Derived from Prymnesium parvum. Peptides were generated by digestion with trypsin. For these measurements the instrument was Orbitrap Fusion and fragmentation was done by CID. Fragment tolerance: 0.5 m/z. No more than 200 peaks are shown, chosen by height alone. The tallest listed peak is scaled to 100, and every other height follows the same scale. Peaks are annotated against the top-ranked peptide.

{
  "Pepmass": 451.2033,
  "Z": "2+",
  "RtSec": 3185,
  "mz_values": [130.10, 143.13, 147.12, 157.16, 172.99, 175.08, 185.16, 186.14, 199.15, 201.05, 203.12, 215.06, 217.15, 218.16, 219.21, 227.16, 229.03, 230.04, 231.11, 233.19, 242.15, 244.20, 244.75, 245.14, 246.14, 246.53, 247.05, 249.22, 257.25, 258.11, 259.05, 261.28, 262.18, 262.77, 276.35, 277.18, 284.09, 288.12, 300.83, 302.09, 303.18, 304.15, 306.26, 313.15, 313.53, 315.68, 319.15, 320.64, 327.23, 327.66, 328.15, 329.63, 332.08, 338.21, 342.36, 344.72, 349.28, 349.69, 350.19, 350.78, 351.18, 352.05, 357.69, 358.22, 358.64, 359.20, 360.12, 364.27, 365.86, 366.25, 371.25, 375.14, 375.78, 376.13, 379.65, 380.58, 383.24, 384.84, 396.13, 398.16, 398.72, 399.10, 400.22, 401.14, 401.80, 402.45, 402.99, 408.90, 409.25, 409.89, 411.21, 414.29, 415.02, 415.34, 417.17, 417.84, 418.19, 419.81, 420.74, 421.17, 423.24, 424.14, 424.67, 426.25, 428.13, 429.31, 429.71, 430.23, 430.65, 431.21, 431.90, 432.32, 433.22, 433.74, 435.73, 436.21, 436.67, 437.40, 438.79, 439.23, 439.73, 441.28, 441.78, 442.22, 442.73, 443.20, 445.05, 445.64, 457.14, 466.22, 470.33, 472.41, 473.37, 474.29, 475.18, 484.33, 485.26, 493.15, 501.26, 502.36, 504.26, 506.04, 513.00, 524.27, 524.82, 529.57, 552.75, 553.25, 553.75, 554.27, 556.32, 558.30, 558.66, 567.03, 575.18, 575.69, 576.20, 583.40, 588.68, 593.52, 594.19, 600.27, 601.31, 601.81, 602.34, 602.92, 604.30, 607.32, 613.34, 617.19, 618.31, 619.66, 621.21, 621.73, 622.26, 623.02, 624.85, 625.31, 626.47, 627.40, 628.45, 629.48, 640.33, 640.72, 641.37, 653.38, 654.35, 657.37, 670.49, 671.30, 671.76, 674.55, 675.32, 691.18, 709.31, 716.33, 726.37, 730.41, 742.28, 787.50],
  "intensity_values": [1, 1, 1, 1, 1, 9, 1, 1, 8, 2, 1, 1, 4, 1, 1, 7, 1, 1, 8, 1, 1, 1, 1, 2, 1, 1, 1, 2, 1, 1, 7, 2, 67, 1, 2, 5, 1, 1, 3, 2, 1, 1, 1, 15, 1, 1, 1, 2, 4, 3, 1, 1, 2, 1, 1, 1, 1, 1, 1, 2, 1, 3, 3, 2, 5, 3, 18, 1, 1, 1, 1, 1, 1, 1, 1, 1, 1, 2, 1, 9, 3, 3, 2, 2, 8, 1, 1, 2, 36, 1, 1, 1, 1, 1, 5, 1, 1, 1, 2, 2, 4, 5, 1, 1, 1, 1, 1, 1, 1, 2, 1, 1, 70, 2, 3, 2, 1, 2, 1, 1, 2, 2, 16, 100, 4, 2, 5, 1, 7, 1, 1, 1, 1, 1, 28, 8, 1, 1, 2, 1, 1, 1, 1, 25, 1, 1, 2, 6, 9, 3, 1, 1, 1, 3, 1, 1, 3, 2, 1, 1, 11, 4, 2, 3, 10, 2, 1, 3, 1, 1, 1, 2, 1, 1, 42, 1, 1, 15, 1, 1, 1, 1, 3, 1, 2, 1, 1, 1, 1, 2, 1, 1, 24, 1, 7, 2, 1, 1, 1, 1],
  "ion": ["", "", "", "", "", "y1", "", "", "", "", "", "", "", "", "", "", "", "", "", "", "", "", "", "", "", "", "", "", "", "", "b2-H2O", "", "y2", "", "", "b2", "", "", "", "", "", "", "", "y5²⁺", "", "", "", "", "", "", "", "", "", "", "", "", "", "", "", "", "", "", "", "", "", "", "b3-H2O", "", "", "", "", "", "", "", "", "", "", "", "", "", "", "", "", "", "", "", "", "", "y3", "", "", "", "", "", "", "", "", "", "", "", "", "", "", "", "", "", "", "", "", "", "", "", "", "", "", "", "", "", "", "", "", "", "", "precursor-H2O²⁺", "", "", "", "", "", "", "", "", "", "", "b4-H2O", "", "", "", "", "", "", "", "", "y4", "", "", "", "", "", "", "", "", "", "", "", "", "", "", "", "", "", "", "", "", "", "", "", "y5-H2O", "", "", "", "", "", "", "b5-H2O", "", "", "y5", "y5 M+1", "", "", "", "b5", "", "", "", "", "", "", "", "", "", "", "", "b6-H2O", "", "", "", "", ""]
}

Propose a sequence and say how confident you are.
EFTDFSR, confident, 99%

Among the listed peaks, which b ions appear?
b2 and b5.

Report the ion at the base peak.
Identity of m/z 442.22: precursor-H2O²⁺ - the whole peptide after loss of water.

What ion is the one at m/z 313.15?
The signal at m/z 313.15 is annotated y5²⁺: the last 5 residues (TDFSR), charge 2+.